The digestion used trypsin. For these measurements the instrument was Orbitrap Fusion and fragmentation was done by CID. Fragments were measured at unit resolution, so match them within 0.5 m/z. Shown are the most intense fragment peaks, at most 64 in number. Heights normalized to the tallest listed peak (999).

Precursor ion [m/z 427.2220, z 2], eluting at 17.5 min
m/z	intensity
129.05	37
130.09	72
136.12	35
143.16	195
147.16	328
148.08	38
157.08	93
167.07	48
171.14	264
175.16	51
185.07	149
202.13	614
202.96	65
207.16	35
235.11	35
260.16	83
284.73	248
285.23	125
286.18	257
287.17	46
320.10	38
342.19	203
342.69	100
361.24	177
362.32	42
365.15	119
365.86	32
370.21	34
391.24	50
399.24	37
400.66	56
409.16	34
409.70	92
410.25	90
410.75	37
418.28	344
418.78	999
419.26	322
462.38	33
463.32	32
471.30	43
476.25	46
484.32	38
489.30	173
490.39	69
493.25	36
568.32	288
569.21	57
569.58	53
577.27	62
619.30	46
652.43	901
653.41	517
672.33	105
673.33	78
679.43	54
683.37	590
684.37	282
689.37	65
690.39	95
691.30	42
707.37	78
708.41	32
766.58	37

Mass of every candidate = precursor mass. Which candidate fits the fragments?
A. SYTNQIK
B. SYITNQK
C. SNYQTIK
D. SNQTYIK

Best fit: C

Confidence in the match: very high, 99%
Labelled peaks: 147.16: y1; 260.16: y2; 361.24: y3; 489.30: y4; 652.43: y5; 202.13: b2; 365.15: b3; 493.25: b4; 707.37: b6; 130.09: y1-NH3; 471.30: y4-H2O; 185.07: b2-NH3; 476.25: b4-NH3; 577.27: b5-NH3; 689.37: b6-H2O; 690.39: b6-NH3; 418.28: precursor-H2O++; 136.12: imm(Y); 362.32: y3 iso1; 490.39: y4 iso1; 691.30: b6-NH3 iso1; 708.41: b6 iso1